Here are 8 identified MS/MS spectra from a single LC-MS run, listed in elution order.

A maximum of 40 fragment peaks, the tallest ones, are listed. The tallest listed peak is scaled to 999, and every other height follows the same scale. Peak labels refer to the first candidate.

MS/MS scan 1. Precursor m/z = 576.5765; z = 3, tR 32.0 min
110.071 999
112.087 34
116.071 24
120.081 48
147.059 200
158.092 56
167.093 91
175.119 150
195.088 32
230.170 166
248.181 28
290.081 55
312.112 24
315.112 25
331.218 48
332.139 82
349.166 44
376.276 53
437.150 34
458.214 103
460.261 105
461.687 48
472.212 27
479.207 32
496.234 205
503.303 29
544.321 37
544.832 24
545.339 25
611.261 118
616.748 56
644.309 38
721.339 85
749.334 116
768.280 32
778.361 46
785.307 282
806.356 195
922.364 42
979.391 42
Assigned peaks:
175.119 y1
349.166 y2
496.234 y3
611.261 y4
785.307 y5
922.364 y6
461.687 y6++
979.391 y7
331.218 b1
460.261 b2
749.334 b4
806.356 b5
472.212 b6++
616.748 b8++
158.092 y1-NH3
332.139 y2-NH3
479.207 y3-NH3
768.280 y5-NH3
721.339 a4
778.361 a5
167.093 GH-CO internal
195.088 GH internal
290.081 DC[+71.0371] internal
312.112 HC[+71.0371] internal
437.150 C[+71.0371]DF internal
110.071 imm. H
112.087 imm. R-NH3
120.081 imm. F
230.170 cleaved tag
Suggested sequence: [+229.1629]-TEDC[+71.0371]GHC[+71.0371]DFC[+71.0371]R
Reliability: 0.90
Source protein: CXXC-type zinc finger protein 1 (CXXC1, Q9P0U4) | Taxon: Homo sapiens | Observed mass: 1726.708 Da

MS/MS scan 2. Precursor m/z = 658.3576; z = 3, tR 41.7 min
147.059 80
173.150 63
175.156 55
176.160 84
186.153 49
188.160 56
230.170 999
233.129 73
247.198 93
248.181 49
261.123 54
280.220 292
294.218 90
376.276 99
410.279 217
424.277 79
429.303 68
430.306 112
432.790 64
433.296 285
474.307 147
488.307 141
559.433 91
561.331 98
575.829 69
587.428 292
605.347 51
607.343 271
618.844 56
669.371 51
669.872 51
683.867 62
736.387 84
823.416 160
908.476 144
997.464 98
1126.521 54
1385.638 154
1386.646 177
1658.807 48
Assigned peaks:
376.276 y1
433.296 y2
607.343 y3
736.387 y4
823.416 y5
997.464 y6
1126.521 y7
587.428 b1
294.218 b1++
424.277 b3++
575.829 b5++
683.867 b7++
559.433 a1
230.170 cleaved tag
Suggested sequence: [+229.1629]-K[+229.1629]PYEC[+71.0371]SEC[+71.0371]GK[+229.1629]
Reliability: 0.90
Observed mass: 1972.051 Da

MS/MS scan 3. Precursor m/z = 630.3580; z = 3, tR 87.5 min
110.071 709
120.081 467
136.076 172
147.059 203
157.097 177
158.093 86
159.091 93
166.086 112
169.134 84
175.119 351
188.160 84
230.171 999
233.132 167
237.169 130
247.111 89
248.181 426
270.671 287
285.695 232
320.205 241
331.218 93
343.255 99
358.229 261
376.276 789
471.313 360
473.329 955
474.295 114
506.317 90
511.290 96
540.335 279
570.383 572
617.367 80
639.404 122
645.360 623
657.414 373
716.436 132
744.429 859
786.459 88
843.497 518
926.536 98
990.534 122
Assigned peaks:
376.276 y1
473.329 y2
237.169 y2++
570.383 y3
285.695 y3++
657.414 y4
786.459 y5
511.290 y11+++
358.229 b1
471.313 b2
645.360 b3
744.429 b4
843.497 b5
990.534 b6
639.404 y4-H2O
320.205 y4-H2O++
926.536 b6-CH4SO
617.367 a3
716.436 a4
247.111 VM[+15.9949] internal
230.171 cleaved tag
Suggested sequence: [+229.1629]-QIC[+71.0371]VVM[+15.9949]LESPPK[+229.1629]
Reliability: 0.90
Observed mass: 1888.052 Da

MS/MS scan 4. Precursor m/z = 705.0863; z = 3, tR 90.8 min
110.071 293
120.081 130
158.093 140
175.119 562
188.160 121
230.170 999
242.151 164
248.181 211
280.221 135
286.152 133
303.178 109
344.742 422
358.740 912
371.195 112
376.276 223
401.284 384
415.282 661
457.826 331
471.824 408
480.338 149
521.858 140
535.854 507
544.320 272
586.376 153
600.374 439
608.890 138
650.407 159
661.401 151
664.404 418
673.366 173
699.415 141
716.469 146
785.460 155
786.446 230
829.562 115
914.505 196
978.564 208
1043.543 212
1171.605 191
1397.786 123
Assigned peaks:
175.119 y1
303.178 y2
544.320 y4
673.366 y5
786.446 y6
914.505 y7
1043.543 y8
1171.605 y9
1397.786 y11
716.469 b2
358.740 b2++
829.562 b3
415.282 b3++
471.824 b4++
535.854 b5++
600.374 b6++
664.404 b7++
785.460 b9++
158.093 y1-NH3
286.152 y2-NH3
699.415 precursor-NH3+++
242.151 LQ internal
371.195 LQE internal
230.170 cleaved tag
Suggested sequence: [+229.1629]-K[+229.1629]ELLQEQLEQLQR
Reliability: 0.99
Intensity explained: 69% | Cleavages seen: 10 of 12 | Source protein: NF-kappa-B essential modulator (IKBKG, Q9Y6K9) | Taxon: Homo sapiens | Observed mass: 2112.237 Da | Stretches of unproven order: K1-E2, Q10-L11

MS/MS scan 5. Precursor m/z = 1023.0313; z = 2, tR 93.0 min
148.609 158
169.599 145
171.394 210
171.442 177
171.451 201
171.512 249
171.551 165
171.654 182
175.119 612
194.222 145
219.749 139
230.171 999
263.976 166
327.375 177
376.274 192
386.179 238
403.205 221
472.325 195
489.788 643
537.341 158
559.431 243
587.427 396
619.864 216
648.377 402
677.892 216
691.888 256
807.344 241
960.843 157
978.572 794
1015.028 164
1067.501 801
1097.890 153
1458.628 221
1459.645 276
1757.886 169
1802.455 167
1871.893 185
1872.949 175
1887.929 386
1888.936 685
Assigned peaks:
175.119 y1
403.205 y3
807.344 y7
1067.501 y9
1458.628 y12
587.427 b1
978.572 b4
619.864 b6++
648.377 b7++
691.888 b8++
386.179 y3-NH3
559.431 a1
230.171 cleaved tag
Suggested sequence: [+229.1629]-K[+229.1629]FEDFLGSMENNR
Reliability: 0.99
Intensity explained: 48% | Cleavages seen: 7 of 12 | Source protein: Spectrin beta chain, erythrocytic (SPTB, P11277) | Taxon: Homo sapiens | Observed mass: 2044.048 Da | Stretches of unproven order: F2-D4, F5-L6, M9-E10

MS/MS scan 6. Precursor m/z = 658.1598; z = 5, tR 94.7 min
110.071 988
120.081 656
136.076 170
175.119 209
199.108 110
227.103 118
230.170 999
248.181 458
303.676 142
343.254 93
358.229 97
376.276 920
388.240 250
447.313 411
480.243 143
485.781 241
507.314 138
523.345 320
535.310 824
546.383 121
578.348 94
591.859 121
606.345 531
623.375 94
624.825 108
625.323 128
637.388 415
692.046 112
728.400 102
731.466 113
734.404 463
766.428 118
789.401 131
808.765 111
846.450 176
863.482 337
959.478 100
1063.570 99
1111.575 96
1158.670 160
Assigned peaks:
376.276 y1
523.345 y2
637.388 y3
766.428 y4
863.482 y5
388.240 b2
535.310 b3
606.345 b4
734.404 b5
1063.570 b8
808.765 b17+++
846.450 y5-NH3
507.314 a3
578.348 a4
199.108 PE-CO internal
227.103 PE internal
110.071 imm. H
120.081 imm. F
230.170 cleaved tag
Suggested sequence: [+229.1629]-GTFAQLSELHC[+71.0371]DK[+229.1629]LHVDPENFK[+229.1629]
Reliability: 0.90
Observed mass: 3285.763 Da

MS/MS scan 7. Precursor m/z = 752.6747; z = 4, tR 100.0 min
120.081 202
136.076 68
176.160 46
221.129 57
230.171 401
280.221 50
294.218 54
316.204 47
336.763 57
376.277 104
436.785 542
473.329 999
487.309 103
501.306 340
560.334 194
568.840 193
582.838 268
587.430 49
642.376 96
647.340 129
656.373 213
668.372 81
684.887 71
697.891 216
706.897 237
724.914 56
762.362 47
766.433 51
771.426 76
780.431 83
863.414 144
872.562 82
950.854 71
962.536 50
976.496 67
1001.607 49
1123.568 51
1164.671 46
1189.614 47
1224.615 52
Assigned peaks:
376.277 y1
473.329 y2
560.334 y5++
668.372 y7++
724.914 y8++
587.430 b1
294.218 b1++
872.562 b4
436.785 b4++
1001.607 b5
501.306 b5++
1164.671 b6
582.838 b6++
656.373 b7++
706.897 b8++
780.431 b9++
697.891 b8-H2O++
771.426 b9-H2O++
647.340 DC[+71.0371]K[+229.1629] internal
762.362 DC[+71.0371]K[+229.1629]D internal
120.081 imm. F
136.076 imm. Y
230.171 cleaved tag
Suggested sequence: [+229.1629]-K[+229.1629]IGDEYFTFITDC[+71.0371]K[+229.1629]DPK[+229.1629]
Reliability: 0.90
Source protein: T-complex protein 1 subunit gamma (CCT3, P49368) | Taxon: Homo sapiens | Observed mass: 3006.670 Da

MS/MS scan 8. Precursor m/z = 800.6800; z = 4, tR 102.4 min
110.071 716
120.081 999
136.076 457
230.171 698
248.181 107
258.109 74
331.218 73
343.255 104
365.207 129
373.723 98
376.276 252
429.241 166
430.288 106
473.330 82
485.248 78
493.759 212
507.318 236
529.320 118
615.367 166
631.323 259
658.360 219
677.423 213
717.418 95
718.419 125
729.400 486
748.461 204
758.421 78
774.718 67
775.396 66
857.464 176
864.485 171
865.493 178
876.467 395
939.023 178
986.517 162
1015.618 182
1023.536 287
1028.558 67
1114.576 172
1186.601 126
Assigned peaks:
376.276 y1
507.318 y2
677.423 y4
748.461 y5
1015.618 y8
939.023 y13++
343.255 b1
529.320 b3
658.360 b4
729.400 b5
876.467 b6
1023.536 b7
1186.601 b8
775.396 NC[+71.0371]K[+229.1629]E internal
110.071 imm. H
120.081 imm. F
136.076 imm. Y
230.171 cleaved tag
Suggested sequence: [+229.1629]-LGEEAFFYHSNC[+71.0371]K[+229.1629]EPGIAGLMK[+229.1629]
Reliability: 0.90
Source protein: Thymocyte nuclear protein 1 (THYN1, Q9P016) | Taxon: Homo sapiens | Observed mass: 3198.691 Da

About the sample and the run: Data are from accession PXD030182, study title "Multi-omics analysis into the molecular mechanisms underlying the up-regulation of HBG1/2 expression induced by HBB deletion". Taxonomy: Homo sapiens. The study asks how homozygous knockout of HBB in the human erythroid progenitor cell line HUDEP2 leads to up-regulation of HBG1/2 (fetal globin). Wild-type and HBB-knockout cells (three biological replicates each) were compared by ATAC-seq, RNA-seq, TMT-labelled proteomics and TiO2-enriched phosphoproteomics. The sample: strain: HUDEP2; material: cells; mixed conditions: wild type and HBB knockout. Protein cleavage by trypsin. The peptide ions were fragmented by HCD; the mass spectrometer was LTQ Orbitrap.